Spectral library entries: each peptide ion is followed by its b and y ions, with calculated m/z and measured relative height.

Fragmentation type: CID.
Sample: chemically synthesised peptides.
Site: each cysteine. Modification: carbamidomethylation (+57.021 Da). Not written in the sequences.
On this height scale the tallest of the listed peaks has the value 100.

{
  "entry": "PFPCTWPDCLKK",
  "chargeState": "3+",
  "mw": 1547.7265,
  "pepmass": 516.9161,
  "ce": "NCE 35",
  "peaks": [[245.128,15,"b_2"],[275.208,3,"y_2"],[342.181,1,"b_3"],[380.705,13,"y_6++"],[473.744,3,"y_7++"],[502.212,5,"b_4"],[548.323,3,"y_4"],[603.260,11,"b_5"],[604.284,6,"y_9++"],[652.810,100,"y_10++"],[663.349,2,"y_5"],[726.344,10,"y_11++"],[760.402,36,"y_6"],[789.339,4,"b_6"],[1047.529,2,"y_8"]]
}

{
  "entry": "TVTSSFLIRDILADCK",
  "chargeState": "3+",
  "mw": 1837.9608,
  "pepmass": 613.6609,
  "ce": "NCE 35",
  "peaks": [[201.123,3,"b_2"],[307.143,3,"y_2"],[422.170,1,"y_3"],[493.208,5,"y_4"],[503.290,1,"b_9++"],[552.298,2,"y_9++"],[560.803,2,"b_10++"],[606.292,4,"y_5"],[673.888,3,"b_12++"],[682.374,2,"y_11++"],[709.406,1,"b_13++"],[725.890,3,"y_12++"],[769.406,6,"y_13++"],[819.930,100,"y_14++"],[834.403,3,"y_7"]]
}

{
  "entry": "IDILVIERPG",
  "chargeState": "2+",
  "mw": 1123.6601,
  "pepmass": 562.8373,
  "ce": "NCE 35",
  "peaks": [[173.092,30,"y_2"],[229.118,4,"b_2"],[329.193,32,"y_3"],[335.698,3,"y_6++"],[342.202,17,"b_3"],[448.782,13,"y_8++"],[455.286,16,"b_4"],[458.236,28,"y_4"],[476.795,42,"b_8++"],[506.295,3,"y_9++"],[525.321,3,"b_9++"],[554.355,55,"b_5"],[571.320,59,"y_5"],[667.439,16,"b_6"],[670.388,30,"y_6"],[783.472,8,"y_7"],[796.482,17,"b_7"],[896.556,4,"y_8"],[952.583,100,"b_8"]]
}

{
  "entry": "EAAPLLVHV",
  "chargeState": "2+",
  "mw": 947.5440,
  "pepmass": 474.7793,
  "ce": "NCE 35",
  "peaks": [[201.087,2,"b_2"],[255.145,19,"y_2"],[272.124,5,"b_3"],[339.221,100,"y_6++"],[354.214,52,"y_3"],[374.739,12,"y_7++"],[416.240,1,"b_8++"],[467.298,25,"y_4"],[580.382,6,"y_5"],[677.434,30,"y_6"],[748.472,4,"y_7"]]
}

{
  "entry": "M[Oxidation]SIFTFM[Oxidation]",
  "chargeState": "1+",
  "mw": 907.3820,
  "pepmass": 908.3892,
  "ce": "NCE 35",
  "peaks": [[313.122,26,"y_2"],[348.159,26,"b_3"],[414.169,37,"y_3"],[495.227,28,"b_4"],[561.238,100,"y_4"],[596.275,26,"b_5"],[674.322,31,"y_5"],[743.343,63,"b_6"],[761.354,3,"y_6"]]
}

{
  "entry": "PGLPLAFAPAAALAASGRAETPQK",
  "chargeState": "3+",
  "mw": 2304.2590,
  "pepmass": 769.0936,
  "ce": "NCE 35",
  "peaks": [[268.166,5,"b_3"],[365.218,1,"b_4"],[372.224,2,"y_3"],[473.272,4,"y_4"],[478.302,2,"b_5"],[549.340,6,"b_6"],[696.408,4,"b_7"],[805.436,17,"y_17++"],[878.971,39,"y_18++"],[886.474,1,"y_8"],[914.489,36,"y_19++"],[917.005,2,"b_20++"],[971.031,11,"y_20++"],[973.506,2,"y_9"],[1019.558,100,"y_21++"],[1044.543,2,"y_10"],[1076.100,2,"y_22++"],[1077.609,1,"b_12"],[1104.610,3,"y_23++"],[1115.580,1,"y_11"]]
}

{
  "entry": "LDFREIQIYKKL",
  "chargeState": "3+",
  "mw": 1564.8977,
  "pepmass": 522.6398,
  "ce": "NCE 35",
  "peaks": [[229.118,11,"b_2"],[260.197,9,"y_2"],[276.181,2,"y_4++"],[332.723,4,"y_5++"],[388.292,20,"y_3"],[396.753,9,"y_6++"],[451.740,18,"b_7++"],[453.295,16,"y_7++"],[508.282,11,"b_8++"],[551.355,24,"y_4"],[595.866,7,"y_9++"],[653.861,4,"b_10++"],[661.330,27,"b_5"],[664.439,33,"y_5"],[669.401,100,"y_10++"],[717.909,40,"b_11++"],[726.914,73,"y_11++"],[774.414,16,"b_6"],[792.498,9,"y_6"],[902.473,11,"b_7"],[1015.557,2,"b_8"]]
}

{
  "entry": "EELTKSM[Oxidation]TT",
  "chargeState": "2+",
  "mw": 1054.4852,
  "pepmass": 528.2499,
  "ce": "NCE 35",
  "peaks": [[221.113,33,"y_2"],[259.092,22,"b_2"],[399.207,22,"y_7++"],[455.181,100,"y_4"],[463.729,11,"y_8++"],[468.721,33,"b_8++"],[473.224,11,"b_4"],[583.276,100,"y_5"],[684.323,89,"y_6"],[797.407,56,"y_7"]]
}